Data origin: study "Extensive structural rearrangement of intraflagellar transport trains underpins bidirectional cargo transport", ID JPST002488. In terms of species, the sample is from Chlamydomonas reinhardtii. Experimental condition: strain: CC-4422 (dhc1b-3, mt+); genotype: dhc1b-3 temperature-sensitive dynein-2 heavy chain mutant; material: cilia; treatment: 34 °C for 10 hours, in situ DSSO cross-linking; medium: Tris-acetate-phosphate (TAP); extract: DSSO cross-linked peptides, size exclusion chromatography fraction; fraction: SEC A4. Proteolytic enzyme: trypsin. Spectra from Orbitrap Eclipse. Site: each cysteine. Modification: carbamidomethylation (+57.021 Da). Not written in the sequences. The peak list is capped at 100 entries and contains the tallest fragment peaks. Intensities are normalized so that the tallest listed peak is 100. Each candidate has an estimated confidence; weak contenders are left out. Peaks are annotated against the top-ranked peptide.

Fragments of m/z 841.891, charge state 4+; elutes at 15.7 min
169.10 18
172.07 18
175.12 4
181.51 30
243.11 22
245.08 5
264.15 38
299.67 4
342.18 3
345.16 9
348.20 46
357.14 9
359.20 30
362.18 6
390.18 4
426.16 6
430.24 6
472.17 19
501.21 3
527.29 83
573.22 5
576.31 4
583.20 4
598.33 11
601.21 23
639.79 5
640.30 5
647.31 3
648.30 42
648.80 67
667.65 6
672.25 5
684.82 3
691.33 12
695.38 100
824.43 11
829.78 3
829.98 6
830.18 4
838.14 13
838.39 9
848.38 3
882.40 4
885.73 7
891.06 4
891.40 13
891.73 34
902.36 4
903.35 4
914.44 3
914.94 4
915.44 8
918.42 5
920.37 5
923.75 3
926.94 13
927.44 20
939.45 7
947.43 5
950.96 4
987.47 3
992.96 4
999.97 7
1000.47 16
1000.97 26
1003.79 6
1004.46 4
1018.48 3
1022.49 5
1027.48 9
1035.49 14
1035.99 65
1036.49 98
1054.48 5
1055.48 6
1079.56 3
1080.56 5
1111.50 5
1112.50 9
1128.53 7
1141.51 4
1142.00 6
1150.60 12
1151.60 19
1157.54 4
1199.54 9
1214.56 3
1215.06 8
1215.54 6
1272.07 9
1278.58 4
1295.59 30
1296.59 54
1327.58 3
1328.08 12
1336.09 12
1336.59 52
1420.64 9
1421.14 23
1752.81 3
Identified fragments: 169.10: AP internal, 172.07: b2, 175.12: y1, 243.11: b3, 245.08: ED internal, 264.15: y5(2+), 299.67: y6(2+), 342.18: y3-NH3, 348.20: y7(2+), 357.14: PSGD internal, 359.20: y3, 362.18: a4, 390.18: b4, 430.24: y4, 472.17: PSGDD internal, 501.21: b6-NH3, 527.29: y5, 598.33: y6, 601.21: PSGDDE internal, 648.30: y13(2+), 648.80: y13(2+)+i, 695.38: y7, 824.43: y8, 902.36: b10-H2O, 903.35: b10-NH3, 920.37: b10, 939.45: y9, 999.97: b20(2+), 1035.49: b21(2+), 1054.48: y10, 1055.48: y10+i, 1111.50: y11, 1295.59: y13
Peptide call: GNAFGAEDSAPPKHVASTNFAPSGDDEPAPAPSR
Est. probability: 0.90
Could also be: none in contention
Calculated mass: 3363.5392 Da | Matched intensity: 46% | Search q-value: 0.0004 | Taxon: Chlamydomonas reinhardtii